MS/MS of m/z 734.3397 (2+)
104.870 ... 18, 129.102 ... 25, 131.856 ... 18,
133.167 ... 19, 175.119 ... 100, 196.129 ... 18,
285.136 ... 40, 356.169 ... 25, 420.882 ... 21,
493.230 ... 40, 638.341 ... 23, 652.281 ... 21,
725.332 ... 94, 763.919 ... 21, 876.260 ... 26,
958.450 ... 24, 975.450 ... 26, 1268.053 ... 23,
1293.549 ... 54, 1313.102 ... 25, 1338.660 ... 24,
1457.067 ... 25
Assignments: 175.119 is y1, 285.136 is b2, 356.169 is b3, 493.230 is b4, 652.281 is y11-NH3++, 725.332 is precursor-H2O++, 975.450 is y8, 1293.549 is b11
What it could be:
  FHAHPESSERDR - very likely, 90%
PTMs: none; Theoretical neutral mass: 1466.6651 Da; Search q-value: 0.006; Protein's organism: Homo sapiens; Precursor neutral mass: 1466.665 Da; Residues the ladder does not order: F1-H2, P5-D11

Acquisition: Species in the dataset: Homo sapiens and Mus musculus. The protease here was trypsin. Data acquired on Q Exactive.